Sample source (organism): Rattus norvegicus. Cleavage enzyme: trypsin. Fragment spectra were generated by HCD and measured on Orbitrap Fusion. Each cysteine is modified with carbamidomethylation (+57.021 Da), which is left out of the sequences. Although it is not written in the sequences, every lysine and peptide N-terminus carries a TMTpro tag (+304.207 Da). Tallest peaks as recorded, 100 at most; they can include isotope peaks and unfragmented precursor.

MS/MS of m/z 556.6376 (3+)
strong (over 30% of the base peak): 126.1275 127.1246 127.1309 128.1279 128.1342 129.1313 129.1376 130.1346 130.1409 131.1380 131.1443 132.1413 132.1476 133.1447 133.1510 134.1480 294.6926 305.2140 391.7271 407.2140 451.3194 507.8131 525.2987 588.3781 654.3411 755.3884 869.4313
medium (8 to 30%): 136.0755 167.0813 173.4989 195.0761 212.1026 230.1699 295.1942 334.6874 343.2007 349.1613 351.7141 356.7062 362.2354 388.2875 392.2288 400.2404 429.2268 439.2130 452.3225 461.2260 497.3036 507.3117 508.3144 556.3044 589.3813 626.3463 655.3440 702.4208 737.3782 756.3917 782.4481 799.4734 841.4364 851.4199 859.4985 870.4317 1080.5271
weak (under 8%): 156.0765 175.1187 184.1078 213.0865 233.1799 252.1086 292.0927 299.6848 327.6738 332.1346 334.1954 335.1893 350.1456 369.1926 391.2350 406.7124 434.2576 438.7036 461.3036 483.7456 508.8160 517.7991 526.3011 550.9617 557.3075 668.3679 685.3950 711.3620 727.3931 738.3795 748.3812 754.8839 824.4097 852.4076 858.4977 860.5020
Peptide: GYETNPNHK 99%
Elemental formula: C61[13C]14H116N16[15N]4O22; Intensity explained: 78%; Backbone bonds with an ion: 8 of 8; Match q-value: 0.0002; Observed mass: 1666.891 Da
Peaks accounted for: 126.1275 [reporter] | 127.1246 [reporter] | 127.1309 [reporter] | 128.1279 [reporter] | 128.1342 [reporter] | 129.1313 [reporter] | 129.1376 [reporter] | 130.1346 [reporter] | 130.1409 [reporter] | 131.1380 [reporter] | 131.1443 [reporter] | 132.1413 [reporter] | 132.1476 [reporter] | 133.1447 [reporter] | 133.1510 [reporter] | 134.1480 [reporter] | 136.0755 [Y immonium] | 184.1078 [int(NP-CO)] | 212.1026 [int(NP)] | 252.1086 [int(NH)] | 294.6926 [y2²⁺] | 295.1942 [y2²⁺ 13C] | 305.2140 [whole tag] | 343.2007 [y3-NH3²⁺] | 349.1613 [int(PNH)] | 351.7141 [y3²⁺] | 362.2354 [b1] | 391.7271 [y4-NH3²⁺] | 392.2288 [y4-NH3²⁺ 13C] | 400.2404 [y4²⁺] | 451.3194 [y1] | 452.3225 [y1 13C] | 497.3036 [a2] | 525.2987 [b2] | 526.3011 [b2 13C] | 550.9617 [precursor-NH3³⁺] | 588.3781 [y2] | 589.3813 [y2 13C] | 626.3463 [a3] | 654.3411 [b3] | 655.3440 [b3 13C] | 685.3950 [y3-NH3] | 702.4208 [y3] | 727.3931 [a4] | 737.3782 [b4-H2O] | 738.3795 [b4-H2O 13C] | 755.3884 [b4] | 756.3917 [b4 13C] | 782.4481 [y4-NH3] | 799.4734 [y4] | 841.4364 [a5] | 851.4199 [b5-H2O] | 852.4076 [b5-NH3] | 869.4313 [b5] | 870.4317 [b5 13C] | 1080.5271 [b7]